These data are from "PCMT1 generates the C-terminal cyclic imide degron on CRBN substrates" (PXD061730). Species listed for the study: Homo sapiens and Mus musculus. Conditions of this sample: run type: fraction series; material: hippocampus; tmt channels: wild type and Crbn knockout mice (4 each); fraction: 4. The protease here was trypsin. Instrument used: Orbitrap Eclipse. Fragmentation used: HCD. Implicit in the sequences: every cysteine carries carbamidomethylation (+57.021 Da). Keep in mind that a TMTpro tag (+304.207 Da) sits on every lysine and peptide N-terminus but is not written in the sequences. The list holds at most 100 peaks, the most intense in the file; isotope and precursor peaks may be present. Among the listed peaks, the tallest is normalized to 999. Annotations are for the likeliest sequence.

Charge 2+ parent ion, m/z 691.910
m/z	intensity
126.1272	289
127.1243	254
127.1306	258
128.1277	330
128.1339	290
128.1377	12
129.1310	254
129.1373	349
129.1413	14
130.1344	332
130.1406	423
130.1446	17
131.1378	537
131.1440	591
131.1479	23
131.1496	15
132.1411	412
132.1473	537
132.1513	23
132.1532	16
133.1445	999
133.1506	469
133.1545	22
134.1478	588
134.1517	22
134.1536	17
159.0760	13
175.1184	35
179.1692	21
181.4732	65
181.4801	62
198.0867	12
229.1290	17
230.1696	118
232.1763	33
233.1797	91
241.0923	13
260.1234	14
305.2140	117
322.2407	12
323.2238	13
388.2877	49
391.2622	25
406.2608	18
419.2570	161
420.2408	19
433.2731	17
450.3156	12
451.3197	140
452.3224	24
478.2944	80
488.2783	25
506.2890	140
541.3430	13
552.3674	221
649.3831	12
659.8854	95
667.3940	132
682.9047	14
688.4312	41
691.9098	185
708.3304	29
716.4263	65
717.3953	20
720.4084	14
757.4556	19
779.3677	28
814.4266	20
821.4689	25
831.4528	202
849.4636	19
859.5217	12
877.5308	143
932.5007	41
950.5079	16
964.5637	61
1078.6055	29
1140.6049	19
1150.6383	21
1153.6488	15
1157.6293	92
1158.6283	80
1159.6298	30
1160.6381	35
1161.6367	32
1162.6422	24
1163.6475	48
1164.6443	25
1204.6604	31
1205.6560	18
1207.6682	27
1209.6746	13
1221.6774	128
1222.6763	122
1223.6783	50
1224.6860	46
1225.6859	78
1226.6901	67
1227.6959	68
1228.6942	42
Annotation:
reporter	133.14
reporter	131.14
reporter	134.15
reporter	131.14
reporter	132.15
reporter	133.15
reporter	130.14
reporter	132.14
reporter	129.14
reporter	130.13
reporter	128.13
reporter	128.13
reporter	126.13
reporter	127.13
reporter	127.12
reporter	129.13
y2	552.37
b5	831.45
prec++	691.91
b1	419.26
y5	877.53
b2	506.29
y1	451.32
y3	667.39
cleaved tag	305.21
a2	478.29
b4	716.43
y6	964.56
a4	688.43
b6	932.50
b2-H2O	488.28
a1	391.26
y1 isotope	452.32
reporter	132.15
reporter	131.15
reporter	133.15
reporter	134.15
b5-NH3	814.43
reporter	130.14
reporter	134.15
reporter	132.15
reporter	131.15
reporter	129.14
prec-H2O++	682.90
y5-H2O	859.52
y3-H2O	649.38
reporter	128.14
Sequences that fit:
#1 NSPIN[+0.9840]TK, 0.99
Elemental formula: C48[13C]14H105N11[15N]4O19; Monoisotopic mass: 1381.8062 Da; Intensity explained: 81%; Backbone bonds with an ion: 5 of 6; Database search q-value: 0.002; Protein match: Actin-related protein 2/3 complex subunit 5-like protein (Arpc5l, Q9D898); Position in protein: 63-69; Taxon: Mus musculus; Observed mass: 1381.805 Da; Residues the ladder does not order: P3-I4